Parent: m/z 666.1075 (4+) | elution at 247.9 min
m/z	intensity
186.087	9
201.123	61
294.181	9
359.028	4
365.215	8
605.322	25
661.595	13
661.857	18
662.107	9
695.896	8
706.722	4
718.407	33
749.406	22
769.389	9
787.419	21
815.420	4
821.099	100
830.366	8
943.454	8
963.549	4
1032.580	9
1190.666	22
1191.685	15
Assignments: 294.181: y2+ +FK, 365.215: y3+ +A, 963.549: y8+, 1190.666: y11+ +GGL, 695.896: y13++ +SL, 787.419: y21+++, 821.099: y22+++ +T, 201.123: b2+ +SL, 661.595: parent-H2O++++, 661.857: parent-NH3++++, 662.107: parent-NH3++++ isotope
Leading candidate: SLTDEERAQIQSLGGLDKLIEAFK
Certainty: good, 90%
PTMs: none | Molecular formula: C116H193N31O40 | Backbone bonds with an ion: 7 of 23 | Measured neutral mass: 2660.401 Da | Residues the ladder does not order: S1-L2, D4-Q11, S12-L13, G14-L16, D17-E21, F23-K24

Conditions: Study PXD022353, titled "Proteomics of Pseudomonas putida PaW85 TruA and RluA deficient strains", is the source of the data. Sample from Pseudomonas putida KT2440. Experimental condition: strain: PaW85 (KT2440 isogenic); material: whole cells; genotype: wild type; medium: M9 glucose + casamino acids; time: mid-log phase. For digestion, trypsin was used. The measurements were made on LTQ Orbitrap XL.